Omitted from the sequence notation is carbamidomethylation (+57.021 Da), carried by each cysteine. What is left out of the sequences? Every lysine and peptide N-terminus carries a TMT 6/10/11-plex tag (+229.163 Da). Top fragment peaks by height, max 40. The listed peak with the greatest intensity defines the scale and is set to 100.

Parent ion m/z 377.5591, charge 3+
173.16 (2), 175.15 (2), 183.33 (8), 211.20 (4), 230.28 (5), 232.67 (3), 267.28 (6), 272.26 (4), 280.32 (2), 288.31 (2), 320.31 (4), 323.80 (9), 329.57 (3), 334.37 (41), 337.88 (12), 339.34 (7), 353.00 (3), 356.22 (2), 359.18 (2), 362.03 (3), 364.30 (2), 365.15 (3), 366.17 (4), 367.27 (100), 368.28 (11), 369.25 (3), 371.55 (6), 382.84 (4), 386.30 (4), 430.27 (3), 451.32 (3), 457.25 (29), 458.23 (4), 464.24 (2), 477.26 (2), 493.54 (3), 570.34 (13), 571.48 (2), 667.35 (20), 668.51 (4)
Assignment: HPPIANPR
Reliability: almost certain, 99%
Molecular formula: C48[13C]4H84N15[15N]O12 | Calculated mass: 1129.6559 Da | Error: -0.4 ppm | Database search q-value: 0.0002 | From protein: Fungal lipase-like domain-containing protein (PAPYR_12405, A0ABQ8U6H4) | Location: 179-186 | Taxon: Paratrimastix pyriformis | Order not fixed by the main ion series: none
Interpreted peaks:
175.15: y1
232.67: b2++
272.26: y2
334.37: y6++
337.88: b4++
339.34: a1
367.27: b1
368.28: b1 M+1
382.84: y7++
386.30: y3
430.27: b6++
457.25: y4
458.23: y4 M+1
464.24: b2
570.34: y5
571.48: y5 M+1
667.35: y6
668.51: y6 M+1

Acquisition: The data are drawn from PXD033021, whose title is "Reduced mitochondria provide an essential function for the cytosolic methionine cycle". Sampled organism(s): Paratrimastix pyriformis. Recorded for this sample: material: cells; tmt channels: differential centrifugation subcellular fractions (LOPIT). Protein digestion was performed with trypsin. Instrument: Orbitrap Fusion; fragmentation: CID. Fragment m/z values are accurate only to about 0.5.